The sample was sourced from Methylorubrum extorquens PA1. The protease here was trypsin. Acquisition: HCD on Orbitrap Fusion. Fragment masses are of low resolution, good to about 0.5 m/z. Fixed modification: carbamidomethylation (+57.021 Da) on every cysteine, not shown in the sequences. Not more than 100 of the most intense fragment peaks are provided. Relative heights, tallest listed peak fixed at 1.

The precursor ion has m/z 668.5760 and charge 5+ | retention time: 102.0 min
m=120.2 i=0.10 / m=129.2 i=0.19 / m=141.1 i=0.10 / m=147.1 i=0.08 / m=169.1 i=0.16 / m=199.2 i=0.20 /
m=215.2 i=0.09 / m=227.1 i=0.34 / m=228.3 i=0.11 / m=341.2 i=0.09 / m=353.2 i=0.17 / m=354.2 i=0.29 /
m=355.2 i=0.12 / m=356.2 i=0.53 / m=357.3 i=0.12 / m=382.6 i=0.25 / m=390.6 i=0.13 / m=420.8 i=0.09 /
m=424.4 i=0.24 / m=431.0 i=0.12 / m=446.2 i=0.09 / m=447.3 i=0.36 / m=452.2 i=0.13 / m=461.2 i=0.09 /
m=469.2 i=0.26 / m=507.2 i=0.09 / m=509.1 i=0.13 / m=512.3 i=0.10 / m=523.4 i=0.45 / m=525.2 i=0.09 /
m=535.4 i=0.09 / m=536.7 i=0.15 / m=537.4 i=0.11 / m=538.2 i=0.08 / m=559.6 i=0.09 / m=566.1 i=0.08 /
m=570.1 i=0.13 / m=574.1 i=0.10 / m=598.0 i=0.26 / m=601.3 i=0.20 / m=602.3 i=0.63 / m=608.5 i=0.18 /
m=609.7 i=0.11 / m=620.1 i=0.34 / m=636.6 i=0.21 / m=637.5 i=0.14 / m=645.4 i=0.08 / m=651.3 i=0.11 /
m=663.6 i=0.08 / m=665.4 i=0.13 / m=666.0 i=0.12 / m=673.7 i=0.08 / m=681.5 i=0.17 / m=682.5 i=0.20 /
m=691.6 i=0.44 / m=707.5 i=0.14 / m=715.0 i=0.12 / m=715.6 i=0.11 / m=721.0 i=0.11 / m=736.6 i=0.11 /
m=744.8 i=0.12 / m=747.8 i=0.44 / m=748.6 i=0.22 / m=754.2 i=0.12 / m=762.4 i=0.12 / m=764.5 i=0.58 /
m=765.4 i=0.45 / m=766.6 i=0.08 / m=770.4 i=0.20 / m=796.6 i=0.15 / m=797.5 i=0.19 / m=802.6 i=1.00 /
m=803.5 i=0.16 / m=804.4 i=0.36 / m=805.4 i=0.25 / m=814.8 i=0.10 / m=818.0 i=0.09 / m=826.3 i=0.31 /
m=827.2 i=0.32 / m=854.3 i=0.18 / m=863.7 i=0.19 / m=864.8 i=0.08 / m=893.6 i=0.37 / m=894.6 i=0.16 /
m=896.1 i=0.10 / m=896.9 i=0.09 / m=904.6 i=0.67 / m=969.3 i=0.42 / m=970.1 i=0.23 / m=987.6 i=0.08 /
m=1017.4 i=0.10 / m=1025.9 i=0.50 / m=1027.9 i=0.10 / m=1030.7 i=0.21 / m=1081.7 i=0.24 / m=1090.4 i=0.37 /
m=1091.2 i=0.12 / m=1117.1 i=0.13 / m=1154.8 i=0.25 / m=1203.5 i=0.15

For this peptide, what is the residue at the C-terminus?
Lysine, written K.

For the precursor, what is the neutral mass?
The expression (m/z − 1.00728) × 5 evaluates to 3337.844 Da.

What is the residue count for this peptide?
33 residues.

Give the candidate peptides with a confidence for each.
VPAALALAGVAPEEIETVLLTHLHPDHAGGLVK
Posterior probability: 99%
Alternatives: none

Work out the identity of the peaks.
y1 (147.1) | y7 (681.5) | y9 (893.6) | y9++ (447.3) | y13++ (691.6) | y15++ (804.4) | y16++ (854.3) | y17++ (904.6) | y18++ (969.3) | y19++ (1025.9) | y20++ (1090.4) | y21++ (1154.8) | y22++ (1203.5) | y22+++ (802.6) | y23+++ (826.3) | b5 (452.2) | b6 (523.4) | b7 (636.6) | b8 (707.5) | b9 (764.5) | b10 (863.7) | b14++ (645.4) | y1-H2O (129.2) | a2 (169.1) | y3-H2O or y7++ (341.2) | b10 13C (864.8) | y9 13C (894.6)

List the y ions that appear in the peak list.
y1, y7, y9, y13, y15, y16, y17, y18, y19, y20, y21, y22 and y23.

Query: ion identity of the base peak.
You are looking at y22+++ at m/z 802.6, which corresponds to the last 22 residues (PEEIETVLLTHLHPDHAGGLVK), charge 3+.

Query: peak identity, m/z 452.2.
The peak at m/z 452.2 is assigned to b5, which represents the first 5 residues (VPAAL), charge 1+.